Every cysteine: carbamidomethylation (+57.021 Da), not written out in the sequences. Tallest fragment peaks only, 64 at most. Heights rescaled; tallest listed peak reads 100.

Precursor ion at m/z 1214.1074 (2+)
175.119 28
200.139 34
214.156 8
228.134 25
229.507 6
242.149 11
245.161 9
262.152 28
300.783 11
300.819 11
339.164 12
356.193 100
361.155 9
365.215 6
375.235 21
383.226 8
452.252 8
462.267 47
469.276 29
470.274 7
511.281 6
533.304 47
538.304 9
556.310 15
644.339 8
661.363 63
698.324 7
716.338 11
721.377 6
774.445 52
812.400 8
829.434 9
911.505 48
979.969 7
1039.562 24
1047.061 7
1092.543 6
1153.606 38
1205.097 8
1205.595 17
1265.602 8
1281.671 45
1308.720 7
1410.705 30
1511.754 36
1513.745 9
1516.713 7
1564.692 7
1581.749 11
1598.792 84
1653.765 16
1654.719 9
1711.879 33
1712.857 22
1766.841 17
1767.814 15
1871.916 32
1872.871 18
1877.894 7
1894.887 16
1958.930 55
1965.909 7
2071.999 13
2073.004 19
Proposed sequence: NLQLSCLSTEQNQHLQASLSR, probability 99%
Mods: only the fixed ones | Share of listed intensity explained: 84% | Bonds covered: 19 of 20 | Source protein: Hydroxyproline dehydrogenase (Prodh2, Q2V057) | Protein positions: 200-220 | Organism: Rattus norvegicus | Observed mass: 2426.200 Da | Residues whose order the peaks leave open: N1-L2
Peak identities: 175.119 [y1 +R], 262.152 [y2 +S], 375.235 [y3 +L], 462.267 [y4 +S], 533.304 [y5 +A], 661.363 [y6 +Q], 774.445 [y7 +L], 911.505 [y8 +H], 1039.562 [y9 +Q], 1153.606 [y10 +N], 1281.671 [y11 +Q], 1410.705 [y12 +E], 1511.754 [y13 +T], 1598.792 [y14 +S], 1711.879 [y15 +L], 1871.916 [y16 +C], 1958.930 [y17 +S], 979.969 [y17^2], 2071.999 [y18 +L], 228.134 [b2 +NL], 356.193 [b3 +Q], 469.276 [b4 +L], 556.310 [b5 +S], 716.338 [b6 +C], 1516.713 [b13], 1653.765 [b14 +H], 1766.841 [b15 +L], 644.339 [y6-NH3], 1581.749 [y14-NH3], 339.164 [b3-NH3], 452.252 [b4-NH3], 698.324 [b6-H2O], 812.400 [b7-NH3], 1877.894 [b16-NH3], 200.139 [a2], 1205.097 [precursor-H2O^2], 1205.595 [precursor-NH3^2], 214.156 [int. LQ-CO], 242.149 [int. LQ], 361.155 [int. LSC], 2073.004 [y18+i]

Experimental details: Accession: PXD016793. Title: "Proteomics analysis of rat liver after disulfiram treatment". The sample derives from Rattus norvegicus. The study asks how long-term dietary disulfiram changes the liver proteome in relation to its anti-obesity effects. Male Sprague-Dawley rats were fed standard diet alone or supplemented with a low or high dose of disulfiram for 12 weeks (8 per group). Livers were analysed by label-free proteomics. Conditions of this sample: strain: Sprague-Dawley; material: liver; treatment: disulfiram; dose: 100 mg/kg body weight; medium: standard diet; time: 12 weeks. The protease here was trypsin. Acquired on Q Exactive with HCD.